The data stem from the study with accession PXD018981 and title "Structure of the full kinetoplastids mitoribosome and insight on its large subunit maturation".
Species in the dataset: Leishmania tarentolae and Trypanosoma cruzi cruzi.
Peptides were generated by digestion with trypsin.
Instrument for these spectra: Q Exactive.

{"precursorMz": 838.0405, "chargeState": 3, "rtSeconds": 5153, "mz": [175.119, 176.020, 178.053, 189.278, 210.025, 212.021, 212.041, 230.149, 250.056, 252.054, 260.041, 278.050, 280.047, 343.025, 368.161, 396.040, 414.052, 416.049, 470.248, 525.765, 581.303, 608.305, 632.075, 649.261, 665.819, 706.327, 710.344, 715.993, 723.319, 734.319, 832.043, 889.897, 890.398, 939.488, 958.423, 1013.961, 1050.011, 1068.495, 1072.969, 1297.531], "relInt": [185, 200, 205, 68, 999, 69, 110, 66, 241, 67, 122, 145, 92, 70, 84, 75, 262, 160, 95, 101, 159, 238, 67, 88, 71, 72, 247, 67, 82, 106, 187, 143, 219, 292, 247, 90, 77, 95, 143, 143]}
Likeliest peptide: FGYTQHTTMDDFETKEYKDR (0.99)
Modified residues: none
Calculated mass: 2511.1013 Da
Mass error: -0.6 ppm
Explained intensity: 49%
Bonds covered: 10 of 19
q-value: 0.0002
Measured neutral mass: 2511.100 Da
Fragment ions: 175.119: y1 | 581.303: y4 | 710.344: y5 | 939.488: y7 | 470.248: y7 2+ | 608.305: y9 2+ | 665.819: y10 2+ | 723.319: y11 2+ | 889.897: y14 2+ | 958.423: y15 2+ | 1072.969: y17 2+ | 368.161: b3 | 734.319: b6 | 1297.531: b11 | 649.261: b11 2+ | 525.765: y8-H2O 2+ | 1013.961: y16-NH3 2+ | 706.327: a6 | 832.043: precursor-H2O 3+ | 230.149: internal TK | 890.398: y14 2+ isotope